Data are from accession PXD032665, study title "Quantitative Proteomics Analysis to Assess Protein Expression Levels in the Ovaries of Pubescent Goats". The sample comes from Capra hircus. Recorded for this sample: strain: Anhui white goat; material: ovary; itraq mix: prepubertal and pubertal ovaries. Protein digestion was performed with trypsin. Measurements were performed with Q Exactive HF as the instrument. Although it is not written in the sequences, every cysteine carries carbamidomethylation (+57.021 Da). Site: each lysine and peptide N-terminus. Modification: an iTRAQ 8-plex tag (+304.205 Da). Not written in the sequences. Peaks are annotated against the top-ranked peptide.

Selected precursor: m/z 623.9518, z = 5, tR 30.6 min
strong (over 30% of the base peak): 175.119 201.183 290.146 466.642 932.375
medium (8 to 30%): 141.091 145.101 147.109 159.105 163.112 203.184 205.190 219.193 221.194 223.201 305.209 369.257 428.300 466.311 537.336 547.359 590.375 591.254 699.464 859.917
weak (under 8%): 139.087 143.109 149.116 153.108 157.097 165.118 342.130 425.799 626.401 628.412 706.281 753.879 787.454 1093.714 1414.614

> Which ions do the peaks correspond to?
175.119 y1, 290.146 y2, 591.254 y4, 706.281 y5, 932.375 y7, 753.879 y10++, 859.917 y12++, 369.257 b1++, 425.799 b2++, 428.300 b3+++, 699.464 b4++, 466.642 b4+++, 537.336 b6+++, 342.130 int(PED)

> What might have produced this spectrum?
#1 KIKDPDAAKPEDWDDR: 99%

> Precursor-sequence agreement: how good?
-5.1 ppm, based on a calculated m/z of 623.9550.

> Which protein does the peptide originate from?
Calreticulin (CALR, A0A452FTJ0), residues 207 to 222; number of other genes with the same peptide: 1.

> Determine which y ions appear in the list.
y1, y2, y4, y5, y7, y10 and y12.